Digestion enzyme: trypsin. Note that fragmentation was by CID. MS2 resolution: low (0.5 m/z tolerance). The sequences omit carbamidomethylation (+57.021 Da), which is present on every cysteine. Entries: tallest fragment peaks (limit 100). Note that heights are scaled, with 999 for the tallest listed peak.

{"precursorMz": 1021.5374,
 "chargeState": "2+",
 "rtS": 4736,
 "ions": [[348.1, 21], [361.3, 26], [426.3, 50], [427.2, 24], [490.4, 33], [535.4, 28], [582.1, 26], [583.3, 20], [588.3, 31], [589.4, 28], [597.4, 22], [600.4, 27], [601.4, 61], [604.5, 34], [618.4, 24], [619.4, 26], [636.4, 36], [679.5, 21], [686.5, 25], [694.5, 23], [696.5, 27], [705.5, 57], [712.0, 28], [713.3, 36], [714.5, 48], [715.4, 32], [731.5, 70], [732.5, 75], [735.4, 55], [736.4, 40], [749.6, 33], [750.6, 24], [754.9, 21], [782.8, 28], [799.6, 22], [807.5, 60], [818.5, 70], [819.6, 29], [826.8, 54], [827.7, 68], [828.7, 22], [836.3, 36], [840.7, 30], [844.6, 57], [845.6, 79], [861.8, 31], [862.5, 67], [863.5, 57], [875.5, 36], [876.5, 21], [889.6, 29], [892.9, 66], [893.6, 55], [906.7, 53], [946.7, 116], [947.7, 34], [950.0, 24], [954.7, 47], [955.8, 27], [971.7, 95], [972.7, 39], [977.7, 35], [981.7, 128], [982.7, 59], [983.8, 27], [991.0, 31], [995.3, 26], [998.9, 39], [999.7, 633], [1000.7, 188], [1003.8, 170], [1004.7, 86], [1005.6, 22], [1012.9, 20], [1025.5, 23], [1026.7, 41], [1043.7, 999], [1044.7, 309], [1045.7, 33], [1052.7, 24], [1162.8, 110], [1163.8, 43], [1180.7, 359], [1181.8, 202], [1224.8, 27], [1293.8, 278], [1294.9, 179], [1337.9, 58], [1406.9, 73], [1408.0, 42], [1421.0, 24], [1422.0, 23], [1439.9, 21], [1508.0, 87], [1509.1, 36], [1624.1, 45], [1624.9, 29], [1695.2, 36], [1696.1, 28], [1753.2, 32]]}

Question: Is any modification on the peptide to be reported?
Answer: None to report.

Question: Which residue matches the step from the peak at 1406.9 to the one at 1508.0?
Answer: They sit 101.1 apart, and that matches threonine (T) (residue mass 101.0).

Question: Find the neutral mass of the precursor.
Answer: 2041.060 Da, calculated as (m/z − 1.00728) × 2.

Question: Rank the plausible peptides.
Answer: {"SGLNYTILHPGALTNAAGSGK": 0.99}

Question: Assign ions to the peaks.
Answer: 490.4: y6 | 535.4: b5 | 604.5: y7 | 618.4: b6-18 | 619.4: b6-17 | 636.4: b6 | 705.5: y8 | 731.5: b7-18 | 732.5: b7-17 | 749.6: b7 | 844.6: b8-18 | 845.6: b8-17 | 862.5: b8 | 889.6: y10 | 946.7: y11 | 947.7: y11 M+1 | 971.7: a9 | 981.7: b9-18 | 999.7: b9 | 1000.7: b9 M+1 | 1026.7: y12-17 | 1043.7: y12 | 1044.7: y12 M+1 | 1162.8: y13-18 | 1163.8: y13-18 M+1 | 1180.7: y13 | 1181.8: y13 M+1 | 1224.8: b12 | 1293.8: y14 | 1294.9: y14 M+1 | 1337.9: b13 | 1406.9: y15 | 1408.0: y15 M+1 | 1508.0: y16 | 1509.1: y16 M+1

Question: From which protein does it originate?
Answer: Uncharacterized protein (NWMN_2048, A0A0H3KI18), residues 144 to 164.

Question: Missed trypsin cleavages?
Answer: Count: 0.

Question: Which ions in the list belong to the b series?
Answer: b5, b6, b7, b8, b9, b12 and b13.

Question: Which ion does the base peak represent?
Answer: For m/z 1043.7, the assignment is y12: the last 12 residues (PGALTNAAGSGK), charge 1+.